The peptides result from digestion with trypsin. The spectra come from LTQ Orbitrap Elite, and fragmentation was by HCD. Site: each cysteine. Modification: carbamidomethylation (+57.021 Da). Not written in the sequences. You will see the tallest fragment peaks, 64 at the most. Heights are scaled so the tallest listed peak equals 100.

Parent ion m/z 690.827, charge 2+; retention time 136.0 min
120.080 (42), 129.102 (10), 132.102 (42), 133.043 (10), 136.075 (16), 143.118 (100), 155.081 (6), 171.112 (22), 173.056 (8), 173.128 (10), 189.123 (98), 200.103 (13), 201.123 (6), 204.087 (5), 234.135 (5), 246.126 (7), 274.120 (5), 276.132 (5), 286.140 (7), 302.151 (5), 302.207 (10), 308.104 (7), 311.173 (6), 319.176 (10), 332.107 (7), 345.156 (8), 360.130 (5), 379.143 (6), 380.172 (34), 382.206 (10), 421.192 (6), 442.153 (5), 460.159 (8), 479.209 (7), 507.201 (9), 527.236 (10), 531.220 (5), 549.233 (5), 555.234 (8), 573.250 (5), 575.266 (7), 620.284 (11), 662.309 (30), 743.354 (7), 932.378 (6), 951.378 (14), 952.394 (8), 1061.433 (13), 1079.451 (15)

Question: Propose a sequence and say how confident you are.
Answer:
- AGAFCLSEDAGLGI 0.99

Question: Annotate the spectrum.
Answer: 120.080 (imm. F), 132.102 (y1), 133.043 (imm. C(cam)), 171.112 (y2-H2O), 189.123 (y2), 200.103 (b3), 276.132 (internal GAF), 302.207 (y3), 332.107 (internal SED), 379.143 (internal AFC), 421.192 (internal FCL), 479.209 (a5), 507.201 (b5), 620.284 (b6), 743.354 (y8-H2O), 951.378 (b9), 1061.433 (b11-H2O), 1079.451 (b11)

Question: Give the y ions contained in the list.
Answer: y1, y2 and y3.

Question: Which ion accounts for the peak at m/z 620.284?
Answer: The signal at m/z 620.284 is annotated b6: the first 6 residues (AGAFCL), charge 1+.